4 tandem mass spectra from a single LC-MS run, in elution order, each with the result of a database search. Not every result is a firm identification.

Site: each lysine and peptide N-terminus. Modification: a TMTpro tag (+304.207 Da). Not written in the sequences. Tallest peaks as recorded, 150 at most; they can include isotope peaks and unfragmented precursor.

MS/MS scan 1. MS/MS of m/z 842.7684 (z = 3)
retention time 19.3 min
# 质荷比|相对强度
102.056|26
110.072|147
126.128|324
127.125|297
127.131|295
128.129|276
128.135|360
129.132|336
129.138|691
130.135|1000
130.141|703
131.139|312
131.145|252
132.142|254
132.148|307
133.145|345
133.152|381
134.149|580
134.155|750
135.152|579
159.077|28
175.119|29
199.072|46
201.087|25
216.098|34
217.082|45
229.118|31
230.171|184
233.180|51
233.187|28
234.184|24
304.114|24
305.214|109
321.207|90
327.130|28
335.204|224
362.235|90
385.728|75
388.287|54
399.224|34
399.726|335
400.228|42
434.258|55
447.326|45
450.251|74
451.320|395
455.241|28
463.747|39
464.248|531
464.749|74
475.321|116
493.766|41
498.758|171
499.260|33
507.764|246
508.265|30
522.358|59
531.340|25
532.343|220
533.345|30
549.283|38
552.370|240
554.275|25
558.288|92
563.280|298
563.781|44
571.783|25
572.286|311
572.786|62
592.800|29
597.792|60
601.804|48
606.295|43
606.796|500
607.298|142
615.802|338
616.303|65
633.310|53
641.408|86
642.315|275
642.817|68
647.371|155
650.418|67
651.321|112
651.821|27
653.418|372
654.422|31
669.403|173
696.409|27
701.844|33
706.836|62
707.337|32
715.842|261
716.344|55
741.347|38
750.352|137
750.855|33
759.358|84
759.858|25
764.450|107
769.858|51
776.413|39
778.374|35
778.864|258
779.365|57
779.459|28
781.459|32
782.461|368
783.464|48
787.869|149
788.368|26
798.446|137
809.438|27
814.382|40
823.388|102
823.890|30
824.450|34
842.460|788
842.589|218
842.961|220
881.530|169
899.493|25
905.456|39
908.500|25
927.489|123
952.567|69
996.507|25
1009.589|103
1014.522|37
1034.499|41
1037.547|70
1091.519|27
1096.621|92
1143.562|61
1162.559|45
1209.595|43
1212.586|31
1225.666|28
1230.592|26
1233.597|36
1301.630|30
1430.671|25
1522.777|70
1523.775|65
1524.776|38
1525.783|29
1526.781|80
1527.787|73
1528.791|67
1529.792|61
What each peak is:
  451.32 y1
  552.37 y2
  653.42 y3
  782.46 y4
  881.53 y5
  952.57 y6
  1009.59 y7
  1096.62 y8
  1225.67 y9
  362.24 b1
  475.32 b2
  532.34 b3
  669.40 b4
  335.20 b4++
  798.45 b5
  399.73 b5++
  927.49 b6
  464.25 b6++
  1014.52 b7
  507.76 b7++
  1143.56 b8
  572.29 b8++
  1230.59 b9
  615.80 b9++
  1301.63 b10
  651.32 b10++
  1430.67 b11
  715.84 b11++
  759.36 b12++
  787.87 b13++
  823.39 b14++
  764.45 y4-H2O
  455.24 b6-H2O++
  996.51 b7-H2O
  498.76 b7-H2O++
  563.28 b8-H2O++
  1212.59 b9-H2O
  606.80 b9-H2O++
  642.32 b10-H2O++
  706.84 b11-H2O++
  750.35 b12-H2O++
  778.86 b13-H2O++
  814.38 b14-H2O++
  447.33 a2
  641.41 a4
  899.49 a6
  159.08 int. SA
  199.07 int. ES-H2O
  201.09 int. AE
  216.10 int. SGA
  217.08 int. ES
  229.12 int. VE
  304.11 int. SES
  102.06 Imm-E
  110.07 Imm-H
  305.21 cleaved tag
  126.13 reporter ion
  127.13 reporter ion
  127.13 reporter ion
  128.13 reporter ion
  128.14 reporter ion
  129.13 reporter ion
  129.14 reporter ion
  130.14 reporter ion
  130.14 reporter ion
  131.14 reporter ion
  131.15 reporter ion
  132.14 reporter ion
  132.15 reporter ion
  133.15 reporter ion
  133.15 reporter ion
  134.15 reporter ion
  134.16 reporter ion
  135.15 reporter ion
  400.23 b5++ isotope
  464.75 b6++ isotope
  499.26 b7-H2O++ isotope
  508.27 b7++ isotope
  533.35 b3 isotope
  563.78 b8-H2O++ isotope
  572.79 b8++ isotope
  607.30 b9-H2O++ isotope
  616.30 b9++ isotope
  642.82 b10-H2O++ isotope
  651.82 b10++ isotope
  654.42 y3 isotope
  707.34 b11-H2O++ isotope
  716.34 b11++ isotope
  750.86 b12-H2O++ isotope
  759.86 b12++ isotope
  779.37 b13-H2O++ isotope
  783.46 y4 isotope
  788.37 b13++ isotope
  823.89 b14++ isotope
Putative peptide: GIGHEESESAESGAVETTK
Certainty: high
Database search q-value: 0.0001; Residues whose order the peaks leave open: none

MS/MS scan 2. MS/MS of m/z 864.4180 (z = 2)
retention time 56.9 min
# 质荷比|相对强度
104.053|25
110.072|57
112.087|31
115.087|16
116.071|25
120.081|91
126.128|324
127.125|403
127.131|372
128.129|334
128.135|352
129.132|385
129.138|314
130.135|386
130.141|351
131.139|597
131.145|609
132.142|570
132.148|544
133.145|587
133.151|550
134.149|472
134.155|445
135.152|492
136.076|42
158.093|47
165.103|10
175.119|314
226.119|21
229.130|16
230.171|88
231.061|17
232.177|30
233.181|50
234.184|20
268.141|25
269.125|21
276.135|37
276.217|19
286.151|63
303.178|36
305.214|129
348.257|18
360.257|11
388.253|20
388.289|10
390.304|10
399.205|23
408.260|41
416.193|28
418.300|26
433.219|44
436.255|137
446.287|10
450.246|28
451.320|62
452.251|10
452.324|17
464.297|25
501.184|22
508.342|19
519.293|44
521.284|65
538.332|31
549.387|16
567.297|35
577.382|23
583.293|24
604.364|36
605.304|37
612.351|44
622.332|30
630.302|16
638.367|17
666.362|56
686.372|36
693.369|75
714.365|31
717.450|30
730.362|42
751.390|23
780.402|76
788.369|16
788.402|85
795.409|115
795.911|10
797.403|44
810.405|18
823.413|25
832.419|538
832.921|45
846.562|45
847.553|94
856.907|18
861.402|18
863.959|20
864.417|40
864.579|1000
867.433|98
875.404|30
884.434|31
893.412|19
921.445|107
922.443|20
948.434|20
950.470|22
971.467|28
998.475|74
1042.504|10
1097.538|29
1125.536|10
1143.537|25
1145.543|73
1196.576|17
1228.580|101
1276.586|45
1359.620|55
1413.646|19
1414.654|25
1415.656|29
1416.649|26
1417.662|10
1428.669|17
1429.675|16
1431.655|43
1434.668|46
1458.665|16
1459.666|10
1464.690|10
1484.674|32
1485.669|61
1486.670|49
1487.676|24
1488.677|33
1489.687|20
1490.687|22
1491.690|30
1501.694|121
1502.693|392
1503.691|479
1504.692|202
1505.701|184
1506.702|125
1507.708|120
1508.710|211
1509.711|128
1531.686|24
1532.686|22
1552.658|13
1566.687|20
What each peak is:
  175.12 y1
  303.18 y2
  450.25 y3
  521.28 y4
  622.33 y5
  693.37 y6
  780.40 y7
  867.43 y8
  998.48 y9
  1145.54 y10
  436.26 b1
  583.29 b2
  730.36 b3
  861.40 b4
  948.43 b5
  158.09 y1-NH3
  286.15 y2-NH3
  433.22 y3-NH3
  605.30 y5-NH3
  1228.58 y11-CH4SO
  519.29 b2-CH4SO
  666.36 b3-CH4SO
  797.40 b4-CH4SO
  884.43 b5-CH4SO
  971.47 b6-CH4SO
  1042.50 b7-CH4SO
  408.26 a1
  832.42 precursor-CH4SO++
  864.42 precursor++
  104.05 Imm-M
  112.09 Imm-R-NH3
  120.08 Imm-F
  305.21 cleaved tag
  126.13 reporter ion
  127.13 reporter ion
  127.13 reporter ion
  128.13 reporter ion
  128.14 reporter ion
  129.13 reporter ion
  129.14 reporter ion
  130.14 reporter ion
  130.14 reporter ion
  131.14 reporter ion
  131.15 reporter ion
  132.14 reporter ion
  132.15 reporter ion
  133.15 reporter ion
  133.15 reporter ion
  134.15 reporter ion
  134.16 reporter ion
  135.15 reporter ion
  832.92 precursor-CH4SO++ isotope
Putative peptide: MM[+15.9949]FMSSATAFQR
Certainty: medium
Could also be: M[+15.9949]MFMSSATAFQR (very low)
Localization is not certain.

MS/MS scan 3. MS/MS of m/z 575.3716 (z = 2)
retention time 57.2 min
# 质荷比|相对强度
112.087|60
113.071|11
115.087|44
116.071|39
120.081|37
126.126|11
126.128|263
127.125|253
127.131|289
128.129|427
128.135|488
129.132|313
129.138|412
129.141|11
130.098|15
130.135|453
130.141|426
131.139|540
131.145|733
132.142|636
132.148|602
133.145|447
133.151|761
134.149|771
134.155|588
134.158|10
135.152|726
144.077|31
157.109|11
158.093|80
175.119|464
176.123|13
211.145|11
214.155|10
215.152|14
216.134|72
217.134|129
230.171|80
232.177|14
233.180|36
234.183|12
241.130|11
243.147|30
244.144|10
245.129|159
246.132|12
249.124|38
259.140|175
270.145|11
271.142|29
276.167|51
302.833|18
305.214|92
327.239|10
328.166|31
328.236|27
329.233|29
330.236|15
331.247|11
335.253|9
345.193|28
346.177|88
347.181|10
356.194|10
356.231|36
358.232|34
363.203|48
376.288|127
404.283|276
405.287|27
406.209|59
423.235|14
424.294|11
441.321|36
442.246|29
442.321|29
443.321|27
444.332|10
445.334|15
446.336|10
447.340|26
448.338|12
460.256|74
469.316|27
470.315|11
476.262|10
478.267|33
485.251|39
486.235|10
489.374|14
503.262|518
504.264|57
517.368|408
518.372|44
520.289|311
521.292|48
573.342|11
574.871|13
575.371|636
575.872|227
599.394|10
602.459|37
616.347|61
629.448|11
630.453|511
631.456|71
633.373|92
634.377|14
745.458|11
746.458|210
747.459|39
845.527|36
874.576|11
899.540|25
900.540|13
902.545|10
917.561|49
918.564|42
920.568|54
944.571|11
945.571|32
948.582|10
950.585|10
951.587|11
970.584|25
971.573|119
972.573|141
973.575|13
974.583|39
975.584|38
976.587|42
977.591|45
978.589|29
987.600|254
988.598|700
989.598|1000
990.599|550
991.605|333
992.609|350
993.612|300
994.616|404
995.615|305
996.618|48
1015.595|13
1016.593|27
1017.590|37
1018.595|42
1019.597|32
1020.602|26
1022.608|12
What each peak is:
  175.12 y1
  276.17 y2
  423.24 y3
  520.29 y4
  633.37 y5
  746.46 y6
  404.28 b1
  517.37 b2
  630.45 b3
  874.58 b5
  157.11 y1-H2O
  158.09 y1-NH3
  259.14 y2-NH3
  406.21 y3-NH3
  503.26 y4-NH3
  616.35 y5-NH3
  376.29 a1
  489.37 a2
  602.46 a3
  575.37 precursor++
  211.15 int. LP
  217.13 int. PF-CO
  245.13 int. PF
  249.12 int. FT
  328.17 int. PFT-H2O
  346.18 int. PFT
  112.09 Imm-R-NH3
  120.08 Imm-F
  305.21 cleaved tag
  126.13 reporter ion
  126.13 reporter ion
  127.13 reporter ion
  127.13 reporter ion
  128.13 reporter ion
  128.14 reporter ion
  129.13 reporter ion
  129.14 reporter ion
  129.14 reporter ion
  130.14 reporter ion
  130.14 reporter ion
  131.14 reporter ion
  131.15 reporter ion
  132.14 reporter ion
  132.15 reporter ion
  133.15 reporter ion
  133.15 reporter ion
  134.15 reporter ion
  134.16 reporter ion
  134.16 reporter ion
  135.15 reporter ion
  176.12 y1 isotope
  246.13 int. PF isotope
  347.18 int. PFT isotope
  405.29 b1 isotope
  504.26 y4-NH3 isotope
  518.37 b2 isotope
  521.29 y4 isotope
  575.87 precursor++ isotope
  631.46 b3 isotope
  634.38 y5 isotope
  747.46 y6 isotope
Putative peptide: VLLPFTR
Certainty: high
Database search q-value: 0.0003; Residues whose order the peaks leave open: none

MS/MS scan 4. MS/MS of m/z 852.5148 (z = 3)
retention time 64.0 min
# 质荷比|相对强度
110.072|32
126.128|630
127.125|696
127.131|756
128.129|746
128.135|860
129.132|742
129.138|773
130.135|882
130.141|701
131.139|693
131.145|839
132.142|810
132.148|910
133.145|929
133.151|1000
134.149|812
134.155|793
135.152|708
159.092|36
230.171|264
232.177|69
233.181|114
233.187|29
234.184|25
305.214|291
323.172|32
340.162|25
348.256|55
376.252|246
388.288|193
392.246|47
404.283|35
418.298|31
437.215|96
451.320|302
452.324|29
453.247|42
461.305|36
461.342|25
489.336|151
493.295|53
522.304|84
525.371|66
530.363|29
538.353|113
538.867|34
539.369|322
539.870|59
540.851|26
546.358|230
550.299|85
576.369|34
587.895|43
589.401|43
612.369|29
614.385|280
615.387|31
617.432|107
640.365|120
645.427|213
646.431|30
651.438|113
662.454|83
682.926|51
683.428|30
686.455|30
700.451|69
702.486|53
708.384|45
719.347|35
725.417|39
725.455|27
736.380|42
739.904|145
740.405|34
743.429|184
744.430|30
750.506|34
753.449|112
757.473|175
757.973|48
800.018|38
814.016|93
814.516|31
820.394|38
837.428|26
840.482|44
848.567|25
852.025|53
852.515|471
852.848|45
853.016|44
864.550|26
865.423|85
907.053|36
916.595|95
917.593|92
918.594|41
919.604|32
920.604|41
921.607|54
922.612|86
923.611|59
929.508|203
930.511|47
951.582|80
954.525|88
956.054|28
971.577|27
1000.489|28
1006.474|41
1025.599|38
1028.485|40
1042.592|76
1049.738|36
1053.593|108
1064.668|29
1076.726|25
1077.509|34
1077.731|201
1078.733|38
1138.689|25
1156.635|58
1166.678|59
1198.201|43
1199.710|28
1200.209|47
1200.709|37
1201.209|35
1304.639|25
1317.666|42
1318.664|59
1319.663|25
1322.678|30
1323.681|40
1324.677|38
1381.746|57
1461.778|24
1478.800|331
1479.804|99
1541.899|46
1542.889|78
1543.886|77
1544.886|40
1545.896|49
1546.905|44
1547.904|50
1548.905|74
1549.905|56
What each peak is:
  451.32 y1
  614.39 y2
  743.43 y3
  929.51 y4
  1042.59 y5
  1156.64 y6
  1381.75 y8
  1478.80 y9
  739.90 y9++
  956.05 y10++
  376.25 b1
  489.34 b2
  546.36 b3
  645.43 b4
  1077.73 b5
  539.37 b5++
  587.90 b6++
  700.45 b8++
  757.47 b9++
  814.02 b10++
  907.05 b11++
  971.58 b12++
  725.42 y3-H2O
  1461.78 y9-NH3
  530.36 b5-H2O++
  348.26 a1
  461.34 a2
  617.43 a4
  1049.74 a5
  852.52 precursor+++
  323.17 int. PPQ
  340.16 int. PQN
  437.22 int. PPQN
  453.25 int. PQNL
  550.30 int. PPQNL
  589.40 int. GVK
  686.46 int. GVKP
  702.49 int. LGVK
  736.38 int. PPQNLW
  159.09 Imm-W
  305.21 cleaved tag
  126.13 reporter ion
  127.13 reporter ion
  127.13 reporter ion
  128.13 reporter ion
  128.14 reporter ion
  129.13 reporter ion
  129.14 reporter ion
  130.14 reporter ion
  130.14 reporter ion
  131.14 reporter ion
  131.15 reporter ion
  132.14 reporter ion
  132.15 reporter ion
  133.15 reporter ion
  133.15 reporter ion
  134.15 reporter ion
  134.16 reporter ion
  135.15 reporter ion
  452.32 y1 isotope
  539.87 b5++ isotope
  615.39 y2 isotope
  646.43 b4 isotope
  740.41 y9++ isotope
  744.43 y3 isotope
  757.97 b9++ isotope
  814.52 b10++ isotope
  852.85 precursor+++ isotope
  930.51 y4 isotope
  1078.73 b5 isotope
  1479.80 y9 isotope
Putative peptide: ALGVKPPQNLWEYK
Certainty: high
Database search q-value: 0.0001; Residues whose order the peaks leave open: P7-Q8
Likely co-fragmented peptide: STFISNVLSK (2+), giving b2 493.30, y2 538.35, b3 640.37, y3 651.44, y4 750.51, b4 753.45, b5 840.48, y5 864.55, y6 951.58, b6 954.53, b7 1053.59, y7 1064.67, b8 1166.68

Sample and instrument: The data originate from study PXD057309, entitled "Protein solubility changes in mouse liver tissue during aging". Taxon: Mus musculus. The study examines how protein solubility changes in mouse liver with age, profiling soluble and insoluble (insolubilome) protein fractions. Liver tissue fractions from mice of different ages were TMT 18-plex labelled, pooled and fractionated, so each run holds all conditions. Conditions of this sample: run type: fraction series; material: liver; fraction: 15. Proteolysis: trypsin. Run on Orbitrap Exploris 480, fragmented with HCD.